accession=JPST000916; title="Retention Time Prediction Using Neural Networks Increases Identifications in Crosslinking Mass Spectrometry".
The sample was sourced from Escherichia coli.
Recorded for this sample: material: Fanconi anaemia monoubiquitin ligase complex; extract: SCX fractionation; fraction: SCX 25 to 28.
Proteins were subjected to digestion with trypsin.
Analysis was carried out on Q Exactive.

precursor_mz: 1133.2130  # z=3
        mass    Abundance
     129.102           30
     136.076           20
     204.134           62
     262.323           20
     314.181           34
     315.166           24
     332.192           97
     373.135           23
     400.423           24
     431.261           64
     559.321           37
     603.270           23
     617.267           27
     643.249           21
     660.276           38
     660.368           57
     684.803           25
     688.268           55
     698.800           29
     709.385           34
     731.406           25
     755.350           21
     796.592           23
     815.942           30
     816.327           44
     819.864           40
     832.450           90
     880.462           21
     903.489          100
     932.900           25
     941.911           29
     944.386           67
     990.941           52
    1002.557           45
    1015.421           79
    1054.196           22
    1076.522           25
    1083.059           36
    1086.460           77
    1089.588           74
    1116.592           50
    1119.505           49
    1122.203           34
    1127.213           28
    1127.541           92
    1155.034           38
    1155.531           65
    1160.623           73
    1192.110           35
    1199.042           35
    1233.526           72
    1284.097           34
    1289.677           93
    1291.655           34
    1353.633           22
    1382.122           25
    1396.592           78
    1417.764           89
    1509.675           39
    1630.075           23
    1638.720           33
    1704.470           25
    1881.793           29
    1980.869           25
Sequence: YGENSHQQAAFYIEENVKEASVATATQVQGK 0.99
PTMs: none | Monoisotopic mass: 3396.6222 Da | Explained intensity: 83% | Bond coverage: 24 of 30 | Protein: Bifunctional purine biosynthesis protein PurH (purH, Q8X611) | Taxon: Escherichia coli | Precursor neutral mass: 3396.617 Da
Matched peaks: {"y1-18": 129.10, "imm(Y)": 136.08, "y2": 204.13, "y3-18": 314.18, "y3-17": 315.17, "y3": 332.19, "internal EEN": 373.14, "y4": 431.26, "y5": 559.32, "b11^2": 617.27, "a6": 660.28, "y6": 660.37, "b6": 688.27, "b12^2": 698.80, "y14^2": 709.39, "y7": 731.41, "y16^2": 815.94, "b7": 816.33, "b14^2": 819.86, "y8": 832.45, "y17^2": 880.46, "y9": 903.49, "b16-17^2": 932.90, "b8": 944.39, "b17^2": 990.94, "y10": 1002.56, "b9": 1015.42, "y20^2": 1083.06, "b10": 1086.46, "y11": 1089.59, "b19^2": 1119.51, "prec-18^3": 1127.21, "prec-17^3": 1127.54, "b20^2": 1155.03, "b20^2+i": 1155.53, "y12": 1160.62, "y22^2": 1192.11, "b11": 1233.53, "y13": 1289.68, "y24^2": 1291.66, "b12": 1396.59, "y14": 1417.76, "b13": 1509.68, "b14": 1638.72, "b16": 1881.79, "b17": 1980.87}